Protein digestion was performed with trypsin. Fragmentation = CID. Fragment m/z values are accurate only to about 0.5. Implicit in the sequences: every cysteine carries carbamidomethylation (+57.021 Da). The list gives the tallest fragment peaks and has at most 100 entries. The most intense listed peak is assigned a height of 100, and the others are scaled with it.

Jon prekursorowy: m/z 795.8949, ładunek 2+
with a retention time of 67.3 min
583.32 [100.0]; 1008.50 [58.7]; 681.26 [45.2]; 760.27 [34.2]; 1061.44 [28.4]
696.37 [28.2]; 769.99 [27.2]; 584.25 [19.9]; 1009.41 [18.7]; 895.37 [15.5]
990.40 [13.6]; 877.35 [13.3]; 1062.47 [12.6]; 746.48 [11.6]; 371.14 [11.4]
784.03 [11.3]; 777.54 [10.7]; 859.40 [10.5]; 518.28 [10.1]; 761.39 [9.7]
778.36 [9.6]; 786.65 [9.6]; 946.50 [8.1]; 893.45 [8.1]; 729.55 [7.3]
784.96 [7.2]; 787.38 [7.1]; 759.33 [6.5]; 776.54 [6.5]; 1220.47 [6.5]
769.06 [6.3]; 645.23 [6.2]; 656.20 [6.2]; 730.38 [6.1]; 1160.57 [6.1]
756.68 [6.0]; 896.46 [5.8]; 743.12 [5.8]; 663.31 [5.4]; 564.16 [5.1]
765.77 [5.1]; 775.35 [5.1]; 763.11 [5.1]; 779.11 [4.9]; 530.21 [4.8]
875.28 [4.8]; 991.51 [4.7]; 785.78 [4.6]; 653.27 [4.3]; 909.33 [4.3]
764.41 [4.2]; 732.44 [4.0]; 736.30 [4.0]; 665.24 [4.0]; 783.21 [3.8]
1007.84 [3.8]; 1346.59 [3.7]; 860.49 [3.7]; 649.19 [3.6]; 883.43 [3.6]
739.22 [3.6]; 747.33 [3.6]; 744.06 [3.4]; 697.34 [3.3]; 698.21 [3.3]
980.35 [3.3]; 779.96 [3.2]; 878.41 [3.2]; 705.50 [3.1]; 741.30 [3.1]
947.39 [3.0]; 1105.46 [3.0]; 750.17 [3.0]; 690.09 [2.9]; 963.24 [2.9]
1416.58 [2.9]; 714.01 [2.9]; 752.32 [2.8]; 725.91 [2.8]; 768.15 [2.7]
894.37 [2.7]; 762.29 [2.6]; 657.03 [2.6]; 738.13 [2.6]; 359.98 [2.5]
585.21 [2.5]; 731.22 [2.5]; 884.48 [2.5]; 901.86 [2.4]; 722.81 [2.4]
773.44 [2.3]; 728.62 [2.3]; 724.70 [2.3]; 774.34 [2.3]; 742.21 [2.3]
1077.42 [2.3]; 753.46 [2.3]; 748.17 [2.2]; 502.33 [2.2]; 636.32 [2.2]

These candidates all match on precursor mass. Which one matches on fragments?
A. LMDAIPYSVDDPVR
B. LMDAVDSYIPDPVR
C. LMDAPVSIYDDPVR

Final answer: B, LMDAVDSYIPDPVR. Matched b and y ions by option: 10 for A, 18 for B and 12 for C.

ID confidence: 99%
Interpreted peaks: y3 = 371.14, a5 = 502.33, b5 = 530.21, y5 = 583.32, y5 iso1 = 584.25, b6 = 645.23, y6 = 696.37, y6 iso1 = 697.34, b7 = 732.44, p-18^2 = 786.65, y7 = 859.40, y7 iso1 = 860.49, b8-18 = 877.35, b8-18 iso1 = 878.41, b8 = 895.37, b8 iso1 = 896.46, y8 = 946.50, y8 iso1 = 947.39, b9-18 = 990.40, b9-18 iso1 = 991.51, b9 = 1008.50, b9 iso1 = 1009.41, y9 = 1061.44, y9 iso1 = 1062.47, b10 = 1105.46, y10 = 1160.57, b11 = 1220.47, y12 = 1346.59, b13 = 1416.58